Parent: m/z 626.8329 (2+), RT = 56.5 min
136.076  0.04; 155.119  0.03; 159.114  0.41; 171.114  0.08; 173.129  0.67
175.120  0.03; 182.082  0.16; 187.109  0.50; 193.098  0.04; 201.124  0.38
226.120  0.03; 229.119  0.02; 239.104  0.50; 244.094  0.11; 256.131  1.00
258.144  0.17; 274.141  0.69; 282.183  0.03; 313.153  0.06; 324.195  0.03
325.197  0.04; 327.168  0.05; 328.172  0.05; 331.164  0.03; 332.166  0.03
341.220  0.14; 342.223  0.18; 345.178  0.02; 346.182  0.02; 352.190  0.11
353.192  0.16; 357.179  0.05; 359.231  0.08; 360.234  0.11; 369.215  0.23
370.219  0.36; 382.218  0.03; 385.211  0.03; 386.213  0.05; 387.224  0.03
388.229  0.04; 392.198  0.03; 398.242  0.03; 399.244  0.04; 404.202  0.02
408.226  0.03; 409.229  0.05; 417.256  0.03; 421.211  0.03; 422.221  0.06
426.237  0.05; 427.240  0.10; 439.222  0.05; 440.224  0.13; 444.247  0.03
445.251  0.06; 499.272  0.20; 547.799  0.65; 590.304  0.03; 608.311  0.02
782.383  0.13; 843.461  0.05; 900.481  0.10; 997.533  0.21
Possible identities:
1) SAPPGPSEELLR, 55%
2) none of these, 45%
Observed mass: 1251.651 Da
Labelled peaks:
175.12 → y1
256.13 → b3
392.20 → b5-H2O
499.27 → y9++
547.80 → y10++
843.46 → y7
900.48 → y8
997.53 → y9

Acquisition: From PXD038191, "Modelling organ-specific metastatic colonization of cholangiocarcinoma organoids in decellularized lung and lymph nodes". The sample is from Homo sapiens. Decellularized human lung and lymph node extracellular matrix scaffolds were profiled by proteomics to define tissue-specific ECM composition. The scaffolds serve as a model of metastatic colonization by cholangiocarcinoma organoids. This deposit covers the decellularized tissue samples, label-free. Conditions of this sample: material: decellularized lung tissue. Digestion enzyme: trypsin. Which instrument and fragmentation? Orbitrap Fusion Lumos and HCD.